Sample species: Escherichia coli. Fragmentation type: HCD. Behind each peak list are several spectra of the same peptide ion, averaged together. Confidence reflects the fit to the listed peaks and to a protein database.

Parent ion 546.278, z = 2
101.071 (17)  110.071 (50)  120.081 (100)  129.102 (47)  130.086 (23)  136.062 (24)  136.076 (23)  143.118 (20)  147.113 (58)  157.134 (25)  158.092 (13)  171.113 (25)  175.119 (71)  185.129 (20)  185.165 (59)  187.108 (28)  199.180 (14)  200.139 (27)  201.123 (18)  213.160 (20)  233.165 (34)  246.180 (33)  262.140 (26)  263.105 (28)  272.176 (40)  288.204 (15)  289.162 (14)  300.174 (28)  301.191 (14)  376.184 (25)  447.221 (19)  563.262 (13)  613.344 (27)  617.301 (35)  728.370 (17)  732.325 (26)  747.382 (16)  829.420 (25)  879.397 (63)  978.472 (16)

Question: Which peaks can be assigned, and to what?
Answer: Imm-F = 120.081; y1 = 175.119; y7 = 879.397; a2 = 185.165; y5 = 617.301; y6 = 732.325; b2 = 213.160; Imm-Q = 101.071; y8 = 978.472; y2 = 289.162; y1-NH3 = 158.092

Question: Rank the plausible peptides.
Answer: IVFDQAENR
Estimated probability: 0.99